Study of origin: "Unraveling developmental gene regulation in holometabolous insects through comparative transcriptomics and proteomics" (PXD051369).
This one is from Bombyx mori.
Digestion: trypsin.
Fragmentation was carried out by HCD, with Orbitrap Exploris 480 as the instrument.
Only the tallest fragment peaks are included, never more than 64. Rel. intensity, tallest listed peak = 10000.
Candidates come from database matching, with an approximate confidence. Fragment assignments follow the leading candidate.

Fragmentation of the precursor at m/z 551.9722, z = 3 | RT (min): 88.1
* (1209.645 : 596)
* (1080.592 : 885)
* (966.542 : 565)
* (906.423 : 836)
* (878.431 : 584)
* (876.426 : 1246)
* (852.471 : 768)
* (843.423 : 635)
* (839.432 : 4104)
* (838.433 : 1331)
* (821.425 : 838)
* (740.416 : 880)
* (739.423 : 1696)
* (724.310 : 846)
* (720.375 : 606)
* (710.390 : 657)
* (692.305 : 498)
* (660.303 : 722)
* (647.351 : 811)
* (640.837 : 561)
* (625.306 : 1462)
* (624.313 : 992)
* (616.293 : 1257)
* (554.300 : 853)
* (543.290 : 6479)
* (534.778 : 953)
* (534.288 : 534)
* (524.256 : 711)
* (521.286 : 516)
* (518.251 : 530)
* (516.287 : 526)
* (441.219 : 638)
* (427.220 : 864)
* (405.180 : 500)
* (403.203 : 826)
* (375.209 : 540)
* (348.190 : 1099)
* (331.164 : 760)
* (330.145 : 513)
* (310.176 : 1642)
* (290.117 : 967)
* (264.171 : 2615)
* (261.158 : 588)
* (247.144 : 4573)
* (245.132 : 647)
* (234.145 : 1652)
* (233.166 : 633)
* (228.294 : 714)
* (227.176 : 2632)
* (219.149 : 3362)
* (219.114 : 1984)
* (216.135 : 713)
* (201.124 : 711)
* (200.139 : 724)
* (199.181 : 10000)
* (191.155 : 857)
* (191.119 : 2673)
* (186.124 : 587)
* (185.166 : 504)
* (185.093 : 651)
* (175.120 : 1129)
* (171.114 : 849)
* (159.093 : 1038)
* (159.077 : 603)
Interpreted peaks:
310.176	y2
441.219	y3
554.300	y4
739.423	y5
966.542	y7
1080.592	y8
1209.645	y9
640.837	y10^2
227.176	b2
199.181	a2
Call: LIFAENNIK[Carbamidomethyl]LMYK
Confidence in the match: 0.90
Chemical formula: C77H124N18O20S
Share of listed intensity explained: 24%
Order taken from the database: N7-I8, Y12-K13